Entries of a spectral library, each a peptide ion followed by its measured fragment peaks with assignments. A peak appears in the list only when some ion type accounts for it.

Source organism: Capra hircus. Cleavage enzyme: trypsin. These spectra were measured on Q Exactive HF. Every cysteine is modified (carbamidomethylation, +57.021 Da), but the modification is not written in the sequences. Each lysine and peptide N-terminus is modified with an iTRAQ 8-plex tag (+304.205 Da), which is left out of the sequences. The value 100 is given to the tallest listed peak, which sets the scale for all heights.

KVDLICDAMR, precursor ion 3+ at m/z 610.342
112.087  17.8% (R-NH3 immonium)
158.093  15.4% (y1-NH3)
175.119  100.0% (y1)
305.210  39.3% (whole tag)
347.104  12.8% (internal CDA)
369.256  33.3% (b1²⁺)
377.194  57.1% (y3)
476.304  57.7% (b3²⁺)
532.849  26.1% (b4²⁺)
589.395  13.2% (b5²⁺)
652.256  14.9% (y5)
878.424  31.3% (y7)
993.447  17.3% (y8)
1092.519  16.6% (y9)
Estimated probability: 99%

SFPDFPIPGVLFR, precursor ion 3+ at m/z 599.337
155.081  24.7% (internal PG)
175.118  27.7% (y1)
183.149  31.3% (internal PI-CO)
211.145  11.0% (internal PI)
213.088  20.9% (internal PD)
233.165  9.0% (internal LF-CO)
254.150  40.5% (internal PGV)
261.160  7.2% (internal LF)
305.163  10.7% (y2-NH3)
344.710  7.0% (y6²⁺)
367.234  6.4% (internal IPGV)
392.240  29.3% (b1)
418.244  7.3% (y3-NH3)
435.274  5.9% (y3)
511.312  11.3% (a2)
521.299  16.5% (b2-H2O)
534.342  6.3% (y4)
539.308  37.5% (b2)
591.363  26.5% (y5)
671.392  8.4% (y6-NH3)
688.414  100.0% (y6)
751.389  70.1% (b4)
801.495  5.6% (y7)
870.464  14.6% (a5)
898.471  25.5% (b5)
Estimated probability: 99%

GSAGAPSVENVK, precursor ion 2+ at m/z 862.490
305.210  18.4% (whole tag)
362.232  37.1% (b1)
449.262  38.7% (b2)
451.314  77.4% (y1)
520.300  18.7% (b3)
550.382  21.2% (y2)
577.319  65.7% (b4)
620.363  41.4% (a5)
648.358  100.0% (b5)
664.416  20.5% (y3)
814.431  25.9% (b7-H2O)
832.441  19.0% (b7)
1076.614  21.1% (y7)
Estimated probability: 99%

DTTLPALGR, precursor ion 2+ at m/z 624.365
112.087  15.6% (R-NH3 immonium)
141.104  12.0% (internal PA-CO)
158.093  20.8% (y1-NH3)
169.097  36.7% (internal PA)
175.119  66.1% (y1)
215.115  11.4% (y2-NH3)
232.141  23.8% (y2)
282.183  15.8% (internal LPA)
328.198  11.2% (y3-NH3)
420.235  60.1% (b1)
496.288  33.1% (y5-NH3)
513.315  59.2% (y5)
521.287  11.2% (b2)
604.323  17.9% (b3-H2O)
622.332  26.5% (b3)
626.400  12.2% (y6)
717.405  11.8% (b4-H2O)
727.444  20.5% (y7)
735.418  32.2% (b4)
810.476  7.3% (y8-H2O)
828.494  100.0% (y8)
903.504  11.8% (b6)
Estimated probability: 99%

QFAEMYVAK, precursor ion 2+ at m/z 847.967
104.053  10.9% (M immonium)
136.076  28.5% (Y immonium)
348.155  7.7% (internal FAE)
405.270  16.3% (a1)
433.267  100.0% (b1)
451.315  35.6% (y1)
522.351  26.8% (y2)
552.341  17.3% (a2)
580.336  31.9% (b2)
621.420  11.5% (y3)
623.375  6.2% (a3)
651.375  25.9% (b3)
752.418  10.4% (a4)
763.390  5.5% (b4-NH3)
780.413  51.8% (b4)
883.463  5.3% (a5)
911.454  28.9% (b5)
912.458  32.3% (b5 13C)
1046.524  8.4% (a6)
1074.523  17.1% (b6)
1173.584  7.4% (b7)
1245.635  5.2% (y8-NH3)
Estimated probability: 99%